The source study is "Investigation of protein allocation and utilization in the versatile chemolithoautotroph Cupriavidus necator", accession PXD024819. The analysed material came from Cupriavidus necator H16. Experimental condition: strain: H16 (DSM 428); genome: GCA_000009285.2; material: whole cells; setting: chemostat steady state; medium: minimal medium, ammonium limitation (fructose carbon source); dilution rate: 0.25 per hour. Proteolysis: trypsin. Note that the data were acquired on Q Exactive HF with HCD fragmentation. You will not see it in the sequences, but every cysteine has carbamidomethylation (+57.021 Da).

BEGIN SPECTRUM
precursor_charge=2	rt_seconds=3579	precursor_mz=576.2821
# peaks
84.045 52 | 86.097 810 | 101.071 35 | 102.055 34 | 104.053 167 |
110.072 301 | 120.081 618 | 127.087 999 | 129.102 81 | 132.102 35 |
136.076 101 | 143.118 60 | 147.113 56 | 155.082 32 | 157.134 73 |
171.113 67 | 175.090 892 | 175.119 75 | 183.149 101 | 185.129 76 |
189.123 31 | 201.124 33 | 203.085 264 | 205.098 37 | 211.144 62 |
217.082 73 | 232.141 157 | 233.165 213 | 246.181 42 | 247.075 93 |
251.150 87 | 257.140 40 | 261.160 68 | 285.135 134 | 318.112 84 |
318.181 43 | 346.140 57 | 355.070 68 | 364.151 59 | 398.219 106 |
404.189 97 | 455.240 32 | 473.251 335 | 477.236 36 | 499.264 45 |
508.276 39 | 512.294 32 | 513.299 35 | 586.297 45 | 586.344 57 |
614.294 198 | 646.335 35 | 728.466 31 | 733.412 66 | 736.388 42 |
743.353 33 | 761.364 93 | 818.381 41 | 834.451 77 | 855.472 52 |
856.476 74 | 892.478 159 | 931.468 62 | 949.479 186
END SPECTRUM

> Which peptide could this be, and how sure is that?
AMDTFIHFGI (very high, 99%)

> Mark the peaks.
immonium L/I	86.10
immonium M	104.05
immonium H	110.07
immonium F	120.08
y1	132.10
y2-H2O	171.11
a2	175.09
y2	189.12
b2	203.09
internal FG	205.10
internal DT	217.08
internal FI-CO	233.17
internal MD	247.08
internal IH	251.15
internal HF-CO	257.14
internal FI	261.16
internal HF	285.14
b3	318.11
y3-H2O	318.18
internal DTF-H2O	346.14
internal DTF	364.15
internal FIH	398.22
y4-H2O	455.24
y4	473.25
internal DTFI	477.24
internal TFIH	499.26
y7	834.45
y8-H2O	931.47
y8	949.48

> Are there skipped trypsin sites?
There are none.

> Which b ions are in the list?
b2 and b3.

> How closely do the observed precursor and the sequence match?
From the calculated m/z, 576.2813, an error of +1.3 ppm follows.